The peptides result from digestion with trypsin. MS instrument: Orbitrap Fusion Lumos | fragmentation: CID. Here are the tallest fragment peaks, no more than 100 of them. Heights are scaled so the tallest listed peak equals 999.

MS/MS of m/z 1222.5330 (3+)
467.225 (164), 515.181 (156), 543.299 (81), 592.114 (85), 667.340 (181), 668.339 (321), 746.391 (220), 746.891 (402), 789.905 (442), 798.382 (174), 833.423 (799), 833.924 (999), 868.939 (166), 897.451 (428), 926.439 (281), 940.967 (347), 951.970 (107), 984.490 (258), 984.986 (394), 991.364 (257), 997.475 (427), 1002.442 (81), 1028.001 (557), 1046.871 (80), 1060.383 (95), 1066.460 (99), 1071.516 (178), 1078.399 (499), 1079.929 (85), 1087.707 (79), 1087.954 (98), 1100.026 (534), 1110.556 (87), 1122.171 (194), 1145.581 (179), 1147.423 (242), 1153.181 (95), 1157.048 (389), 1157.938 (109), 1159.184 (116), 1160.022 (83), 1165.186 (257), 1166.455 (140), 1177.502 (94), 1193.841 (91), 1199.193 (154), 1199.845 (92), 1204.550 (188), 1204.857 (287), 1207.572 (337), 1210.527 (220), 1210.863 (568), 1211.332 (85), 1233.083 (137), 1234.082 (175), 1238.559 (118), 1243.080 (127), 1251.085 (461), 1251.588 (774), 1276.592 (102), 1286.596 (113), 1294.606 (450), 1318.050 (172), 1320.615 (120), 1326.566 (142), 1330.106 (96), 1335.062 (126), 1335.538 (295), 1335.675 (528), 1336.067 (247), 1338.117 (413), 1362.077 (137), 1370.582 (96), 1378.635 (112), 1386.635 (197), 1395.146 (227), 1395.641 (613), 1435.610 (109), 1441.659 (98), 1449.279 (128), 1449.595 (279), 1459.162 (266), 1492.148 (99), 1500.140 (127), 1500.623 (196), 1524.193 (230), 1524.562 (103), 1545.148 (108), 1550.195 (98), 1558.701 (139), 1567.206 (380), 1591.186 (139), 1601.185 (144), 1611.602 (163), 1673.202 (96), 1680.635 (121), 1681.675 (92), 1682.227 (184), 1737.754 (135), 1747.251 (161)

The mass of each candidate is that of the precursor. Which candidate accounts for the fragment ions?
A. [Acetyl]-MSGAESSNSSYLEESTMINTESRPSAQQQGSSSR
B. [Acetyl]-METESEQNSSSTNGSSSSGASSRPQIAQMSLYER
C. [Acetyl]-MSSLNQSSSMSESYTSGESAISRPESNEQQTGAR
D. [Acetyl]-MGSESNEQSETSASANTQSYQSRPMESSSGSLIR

Choice B, [Acetyl]-METESEQNSSSTNGSSSSGASSRPQIAQMSLYER. Matched b and y fragment ions: 0 for A, 33 for B, 1 for C and 1 for D.

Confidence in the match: almost certain
Fragment assignments:
467.225 y3
515.181 b4-H2O
667.340 y5
668.339 y11²⁺
746.391 y12²⁺
789.905 y13²⁺
798.382 y6
833.423 y14²⁺
833.924 y14²⁺ isotope
868.939 y15²⁺
897.451 y16²⁺
926.439 y7
940.967 y17²⁺
984.490 y18²⁺
984.986 y18²⁺ isotope
991.364 b8
997.475 y8
1028.001 y19²⁺
1060.383 b9-H2O
1071.516 y20²⁺
1078.399 b9
1100.026 y21²⁺
1110.556 y9
1147.423 b10-H2O
1157.048 y22²⁺
1207.572 y23²⁺
1251.085 y24²⁺
1251.588 y24²⁺ isotope
1294.606 y25²⁺
1335.062 b26²⁺
1335.675 y11
1338.117 y26²⁺
1362.077 b27-NH3²⁺
1370.582 b27²⁺
1386.635 y27-NH3²⁺
1395.146 y27²⁺
1395.641 y27²⁺ isotope
1459.162 y28²⁺
1500.140 b29²⁺
1524.562 b14
1558.701 y30-NH3²⁺
1567.206 y30²⁺
1591.186 b31-H2O²⁺
1611.602 b15
1673.202 b32-NH3²⁺
1680.635 b16-H2O